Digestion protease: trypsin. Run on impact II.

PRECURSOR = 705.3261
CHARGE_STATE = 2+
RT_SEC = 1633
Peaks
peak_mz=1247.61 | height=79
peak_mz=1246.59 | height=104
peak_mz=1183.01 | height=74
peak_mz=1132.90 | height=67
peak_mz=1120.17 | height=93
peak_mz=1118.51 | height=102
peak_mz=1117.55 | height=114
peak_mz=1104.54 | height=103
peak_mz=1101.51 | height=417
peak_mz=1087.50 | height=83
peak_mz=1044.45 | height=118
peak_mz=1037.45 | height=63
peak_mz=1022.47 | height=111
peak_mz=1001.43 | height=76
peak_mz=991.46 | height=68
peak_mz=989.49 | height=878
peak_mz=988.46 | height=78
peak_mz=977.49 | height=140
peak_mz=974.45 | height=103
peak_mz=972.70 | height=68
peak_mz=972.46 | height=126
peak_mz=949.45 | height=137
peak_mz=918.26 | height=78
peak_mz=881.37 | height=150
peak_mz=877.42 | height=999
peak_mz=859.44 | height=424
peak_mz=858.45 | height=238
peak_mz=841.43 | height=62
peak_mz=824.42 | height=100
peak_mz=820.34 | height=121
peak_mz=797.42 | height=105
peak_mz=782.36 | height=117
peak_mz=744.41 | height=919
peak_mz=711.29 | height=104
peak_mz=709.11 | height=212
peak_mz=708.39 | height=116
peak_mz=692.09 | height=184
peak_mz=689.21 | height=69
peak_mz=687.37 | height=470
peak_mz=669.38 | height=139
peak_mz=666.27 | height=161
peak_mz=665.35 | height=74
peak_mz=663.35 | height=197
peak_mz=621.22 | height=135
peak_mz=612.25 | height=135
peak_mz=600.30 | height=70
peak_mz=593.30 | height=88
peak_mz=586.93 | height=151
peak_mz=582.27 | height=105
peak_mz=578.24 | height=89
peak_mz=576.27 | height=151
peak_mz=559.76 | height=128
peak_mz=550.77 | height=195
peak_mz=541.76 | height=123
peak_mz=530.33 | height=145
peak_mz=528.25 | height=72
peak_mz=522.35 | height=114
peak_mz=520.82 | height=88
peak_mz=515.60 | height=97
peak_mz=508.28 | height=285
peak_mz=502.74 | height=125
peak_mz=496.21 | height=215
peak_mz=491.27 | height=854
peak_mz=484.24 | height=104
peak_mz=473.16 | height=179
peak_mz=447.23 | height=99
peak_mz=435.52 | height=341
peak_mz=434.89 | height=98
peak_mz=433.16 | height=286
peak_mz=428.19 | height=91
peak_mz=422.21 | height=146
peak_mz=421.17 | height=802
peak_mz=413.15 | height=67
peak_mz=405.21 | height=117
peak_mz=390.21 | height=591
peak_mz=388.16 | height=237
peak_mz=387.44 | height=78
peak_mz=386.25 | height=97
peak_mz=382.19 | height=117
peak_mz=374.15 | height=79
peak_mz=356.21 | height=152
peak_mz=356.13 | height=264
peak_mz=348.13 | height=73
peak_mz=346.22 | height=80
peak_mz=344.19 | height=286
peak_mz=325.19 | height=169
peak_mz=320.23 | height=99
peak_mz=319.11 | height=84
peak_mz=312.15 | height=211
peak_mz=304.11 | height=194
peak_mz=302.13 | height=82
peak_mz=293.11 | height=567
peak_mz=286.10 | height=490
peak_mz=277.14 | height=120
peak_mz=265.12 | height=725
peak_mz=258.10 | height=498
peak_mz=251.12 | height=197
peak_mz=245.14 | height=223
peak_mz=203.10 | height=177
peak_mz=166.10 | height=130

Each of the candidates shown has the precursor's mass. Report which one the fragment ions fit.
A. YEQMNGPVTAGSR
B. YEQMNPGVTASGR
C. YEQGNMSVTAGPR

A
Matching the b and y ions to the spectrum gives 12 for A, 10 for B and 7 for C.

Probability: 0.99
Fragment ions: 744.41 is y8, 989.49 is y10, 421.17 is b3, 265.12 is a2, 390.21 is y4, 293.11 is b2, 687.37 is y7, 344.19 is y7++, 858.45 is y9, 666.27 is b5, 669.38 is y7-H2O, 972.46 is y10-NH3, 820.34 is b7, 1117.55 is y11, 1246.59 is y12, 841.43 is y9-NH3